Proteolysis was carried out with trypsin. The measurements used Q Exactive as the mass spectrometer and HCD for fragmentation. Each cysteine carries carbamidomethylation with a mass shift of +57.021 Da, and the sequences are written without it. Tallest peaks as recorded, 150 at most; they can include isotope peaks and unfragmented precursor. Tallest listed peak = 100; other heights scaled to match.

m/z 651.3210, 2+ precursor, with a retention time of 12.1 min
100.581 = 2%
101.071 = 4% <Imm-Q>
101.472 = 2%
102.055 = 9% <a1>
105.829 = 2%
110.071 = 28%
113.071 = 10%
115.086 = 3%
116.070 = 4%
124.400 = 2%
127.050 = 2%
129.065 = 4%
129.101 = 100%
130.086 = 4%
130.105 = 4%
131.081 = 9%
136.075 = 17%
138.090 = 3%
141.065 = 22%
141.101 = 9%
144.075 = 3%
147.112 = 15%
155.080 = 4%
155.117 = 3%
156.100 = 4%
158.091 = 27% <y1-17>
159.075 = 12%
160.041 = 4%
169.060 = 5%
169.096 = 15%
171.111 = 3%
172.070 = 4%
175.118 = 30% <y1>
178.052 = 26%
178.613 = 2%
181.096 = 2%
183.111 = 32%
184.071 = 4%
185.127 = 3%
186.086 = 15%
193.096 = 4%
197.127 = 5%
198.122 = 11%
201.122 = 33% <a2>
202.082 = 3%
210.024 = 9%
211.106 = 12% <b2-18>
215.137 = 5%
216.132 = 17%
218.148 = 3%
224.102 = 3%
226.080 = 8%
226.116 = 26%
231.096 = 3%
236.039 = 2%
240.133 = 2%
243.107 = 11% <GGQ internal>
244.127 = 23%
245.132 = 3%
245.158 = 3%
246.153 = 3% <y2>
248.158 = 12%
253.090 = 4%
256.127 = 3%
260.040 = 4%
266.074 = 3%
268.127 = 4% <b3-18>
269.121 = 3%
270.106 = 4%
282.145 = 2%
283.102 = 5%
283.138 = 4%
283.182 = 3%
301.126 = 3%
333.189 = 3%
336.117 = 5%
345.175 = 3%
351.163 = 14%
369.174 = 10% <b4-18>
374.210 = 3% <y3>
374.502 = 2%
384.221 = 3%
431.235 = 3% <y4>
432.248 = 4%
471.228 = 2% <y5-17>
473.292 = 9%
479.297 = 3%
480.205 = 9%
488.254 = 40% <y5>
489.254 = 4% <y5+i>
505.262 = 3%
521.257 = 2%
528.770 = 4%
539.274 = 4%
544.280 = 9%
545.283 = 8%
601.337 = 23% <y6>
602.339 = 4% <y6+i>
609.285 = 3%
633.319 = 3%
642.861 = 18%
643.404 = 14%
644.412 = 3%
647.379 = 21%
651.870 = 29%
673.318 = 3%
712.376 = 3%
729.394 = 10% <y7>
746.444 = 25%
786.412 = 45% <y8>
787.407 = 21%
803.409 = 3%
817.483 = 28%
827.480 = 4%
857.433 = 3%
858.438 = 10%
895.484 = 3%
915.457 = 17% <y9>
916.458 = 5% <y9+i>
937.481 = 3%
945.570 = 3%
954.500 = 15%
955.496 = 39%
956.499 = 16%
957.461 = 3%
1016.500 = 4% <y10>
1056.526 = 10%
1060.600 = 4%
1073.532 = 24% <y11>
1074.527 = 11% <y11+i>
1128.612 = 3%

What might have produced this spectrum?
#1 EVGTEGQLGGQAR (prob. 99%)

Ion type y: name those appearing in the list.
y1, y2, y3, y4, y5, y6, y7, y8, y9, y10 and y11.